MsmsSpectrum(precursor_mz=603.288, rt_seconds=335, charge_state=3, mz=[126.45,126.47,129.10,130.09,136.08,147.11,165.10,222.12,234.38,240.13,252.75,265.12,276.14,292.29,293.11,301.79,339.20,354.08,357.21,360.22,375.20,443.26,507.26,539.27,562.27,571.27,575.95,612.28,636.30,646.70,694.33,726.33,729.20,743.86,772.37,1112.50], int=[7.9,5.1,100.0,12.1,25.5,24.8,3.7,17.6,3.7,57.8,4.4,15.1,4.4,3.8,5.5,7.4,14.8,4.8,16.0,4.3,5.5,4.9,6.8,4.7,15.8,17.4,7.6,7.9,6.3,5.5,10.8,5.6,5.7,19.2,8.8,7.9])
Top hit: EKVFQM[Oxidation]EQHQM[Oxidation]NVK (probable)
Modified residues: oxidation on M6 and oxidation on M11 | Chemical formula: C76H122N22O25S2 | Bonds covered: 5 of 13 | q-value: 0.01 | Protein match: Transcriptional repressor Tup1 N-terminal domain-containing protein (SMACR_07111, A0A8S8ZQ94) | Position in protein: 57-70 | Neutral mass: 1806.842 Da
Labelled peaks:
mz,ion
129.10,y(1)-H2O
130.09,y(1)-NH3
147.11,y(1)
240.13,b(2)-H2O
339.20,b(3)-H2O
357.21,b(3)
360.22,y(3)
443.26,y(4)-CH4SO
507.26,y(4)
772.37,y(6)

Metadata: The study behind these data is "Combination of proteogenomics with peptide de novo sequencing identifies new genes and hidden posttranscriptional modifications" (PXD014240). Origin (species): Sordaria macrospora. The digestion used trypsin.